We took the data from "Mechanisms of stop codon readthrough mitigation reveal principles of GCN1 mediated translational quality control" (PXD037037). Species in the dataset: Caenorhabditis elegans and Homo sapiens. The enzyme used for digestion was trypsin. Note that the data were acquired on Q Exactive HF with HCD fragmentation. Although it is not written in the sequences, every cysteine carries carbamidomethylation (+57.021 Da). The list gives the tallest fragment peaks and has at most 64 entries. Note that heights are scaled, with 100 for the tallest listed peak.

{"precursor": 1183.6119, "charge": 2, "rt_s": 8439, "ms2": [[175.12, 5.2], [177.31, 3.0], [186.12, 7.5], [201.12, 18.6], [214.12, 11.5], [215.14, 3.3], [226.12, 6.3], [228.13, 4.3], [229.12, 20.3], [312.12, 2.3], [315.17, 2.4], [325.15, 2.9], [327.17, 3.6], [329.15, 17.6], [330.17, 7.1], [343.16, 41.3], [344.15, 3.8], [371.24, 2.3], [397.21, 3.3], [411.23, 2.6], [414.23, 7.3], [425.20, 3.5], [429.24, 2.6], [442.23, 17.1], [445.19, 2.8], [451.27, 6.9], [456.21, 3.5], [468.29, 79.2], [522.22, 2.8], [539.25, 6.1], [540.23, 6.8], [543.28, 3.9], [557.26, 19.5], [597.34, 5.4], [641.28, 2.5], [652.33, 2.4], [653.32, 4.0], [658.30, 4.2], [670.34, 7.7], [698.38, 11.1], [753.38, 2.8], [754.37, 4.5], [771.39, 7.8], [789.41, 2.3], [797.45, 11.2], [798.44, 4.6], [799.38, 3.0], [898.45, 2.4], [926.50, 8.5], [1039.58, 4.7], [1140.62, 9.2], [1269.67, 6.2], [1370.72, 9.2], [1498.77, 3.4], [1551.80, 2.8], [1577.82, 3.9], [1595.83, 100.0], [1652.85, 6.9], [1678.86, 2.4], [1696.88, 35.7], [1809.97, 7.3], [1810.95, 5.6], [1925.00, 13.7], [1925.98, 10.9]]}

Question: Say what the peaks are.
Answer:
175.12,y1
371.24,y3
468.29,y4
597.34,y5
698.38,y6
797.45,y7
926.50,y8
1039.58,y9
1140.62,y10
1269.67,y11
1370.72,y12
1498.77,y13
1595.83,y14
1696.88,y15
1809.97,y16
1925.00,y17
229.12,b2
343.16,b3
442.23,b4
557.26,b5
670.34,b6
771.39,b7
451.27,y4-NH3
1577.82,y14-H2O
789.41,y14-H2O^2
1678.86,y15-H2O
325.15,b3-H2O
425.20,b4-NH3
539.25,b5-H2O
540.23,b5-NH3
652.33,b6-H2O
653.32,b6-NH3
753.38,b7-H2O
754.37,b7-NH3
201.12,a2
315.17,a3
414.23,a4
186.12,int. NV-CO
214.12,int. NV
215.14,int. IT
226.12,int. PQ
228.13,int. LN
327.17,int. TPQ
329.15,int. NVD
330.17,int. DIT
429.24,int. VDIT

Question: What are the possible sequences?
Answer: DLNVDITPQTETLEVTEPPVR [99%]

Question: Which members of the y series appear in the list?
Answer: y1, y3, y4, y5, y6, y7, y8, y9, y10, y11, y12, y13, y14, y15, y16 and y17.

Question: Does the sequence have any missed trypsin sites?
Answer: It has none.

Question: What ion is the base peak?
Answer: m/z 1595.83 is assigned as y14, that is, the last 14 residues (PQTETLEVTEPPVR), charge 1+.